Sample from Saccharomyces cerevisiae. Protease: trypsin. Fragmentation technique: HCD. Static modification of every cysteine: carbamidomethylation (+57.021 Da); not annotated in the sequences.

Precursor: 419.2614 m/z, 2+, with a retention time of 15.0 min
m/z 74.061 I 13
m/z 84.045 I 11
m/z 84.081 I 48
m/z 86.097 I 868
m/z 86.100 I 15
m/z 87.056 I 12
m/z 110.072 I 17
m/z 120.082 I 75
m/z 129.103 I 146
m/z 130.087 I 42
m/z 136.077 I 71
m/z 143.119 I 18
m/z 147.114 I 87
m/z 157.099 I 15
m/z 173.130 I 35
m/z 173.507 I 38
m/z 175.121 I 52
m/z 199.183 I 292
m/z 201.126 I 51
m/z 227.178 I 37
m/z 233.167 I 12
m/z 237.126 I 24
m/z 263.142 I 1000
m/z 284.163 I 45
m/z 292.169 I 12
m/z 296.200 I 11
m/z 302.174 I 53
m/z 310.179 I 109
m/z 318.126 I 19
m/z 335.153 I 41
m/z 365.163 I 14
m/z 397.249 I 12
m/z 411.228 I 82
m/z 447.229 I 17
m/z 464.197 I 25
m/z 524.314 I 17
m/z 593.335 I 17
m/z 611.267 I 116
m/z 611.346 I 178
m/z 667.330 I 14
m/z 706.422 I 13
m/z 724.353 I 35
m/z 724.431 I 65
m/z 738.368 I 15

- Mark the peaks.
  m/z 147.11: y1+
m/z 310.18: y2+
m/z 411.23: y3+
m/z 524.31: y4+
m/z 611.35: y5+
m/z 724.43: y6+
m/z 227.18: b2+
m/z 129.10: y1-H2O+
m/z 130.09: y1-NH3+
m/z 292.17: y2-H2O+
m/z 593.34: y5-H2O+
m/z 706.42: y6-H2O+
m/z 296.20: b3-H2O+
m/z 199.18: a2+
m/z 173.13: internal IS-CO
m/z 201.13: internal IS
m/z 284.16: internal SLT-H2O
m/z 302.17: internal SLT
m/z 74.06: imm(T)
m/z 84.08: imm(K-NH3)
m/z 86.10: imm(L/I)
m/z 136.08: imm(Y)

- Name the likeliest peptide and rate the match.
  IISLTYK (99%)

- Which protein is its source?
  26S proteasome regulatory subunit RPN3 (RPN3, P40016), residues 394 to 400.

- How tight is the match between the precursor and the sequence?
  The m/z should be 419.2577 in theory, so the error is +8.9 ppm.